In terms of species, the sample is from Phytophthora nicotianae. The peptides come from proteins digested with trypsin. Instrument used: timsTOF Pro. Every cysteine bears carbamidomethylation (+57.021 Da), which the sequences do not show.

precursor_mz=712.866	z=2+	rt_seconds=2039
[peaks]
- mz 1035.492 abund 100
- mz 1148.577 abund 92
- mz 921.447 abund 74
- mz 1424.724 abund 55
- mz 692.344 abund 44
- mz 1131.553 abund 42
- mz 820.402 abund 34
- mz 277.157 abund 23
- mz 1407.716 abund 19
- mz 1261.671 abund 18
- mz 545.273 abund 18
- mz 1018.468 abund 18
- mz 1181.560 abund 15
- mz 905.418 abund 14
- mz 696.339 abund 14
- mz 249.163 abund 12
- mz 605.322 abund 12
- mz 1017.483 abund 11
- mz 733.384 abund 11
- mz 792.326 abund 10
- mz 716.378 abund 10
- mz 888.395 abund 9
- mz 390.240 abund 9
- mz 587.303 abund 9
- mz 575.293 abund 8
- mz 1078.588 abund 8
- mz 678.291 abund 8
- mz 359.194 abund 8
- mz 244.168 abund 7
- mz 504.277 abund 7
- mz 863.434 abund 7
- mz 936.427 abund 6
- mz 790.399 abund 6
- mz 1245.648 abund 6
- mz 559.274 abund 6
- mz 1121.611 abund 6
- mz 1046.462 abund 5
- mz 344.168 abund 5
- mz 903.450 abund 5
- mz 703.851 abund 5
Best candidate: YLLNTQFWDPK 99%
PTMs: none; Elemental formula: C69H97N15O18; Monoisotopic mass: 1423.7136 Da; Bonds covered: 9 of 10; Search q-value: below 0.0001; Observed mass: 1423.717 Da
Ion assignments: y2 at 244.168; a2 at 249.163; b2 at 277.157; y3 at 359.194; b3 at 390.240; b4 at 504.277; y4 at 545.273; b5 at 605.322; y5 at 692.344; precursor-H2O^2 at 703.851; b6 at 733.384; y6 at 820.402; b7-NH3 at 863.434; y7-H2O at 903.450; y7 at 921.447; y8-H2O at 1017.483; y8-NH3 at 1018.468; y8 at 1035.492; y9-NH3 at 1131.553; y9 at 1148.577; b9 at 1181.560; y10 at 1261.671; precursor at 1424.724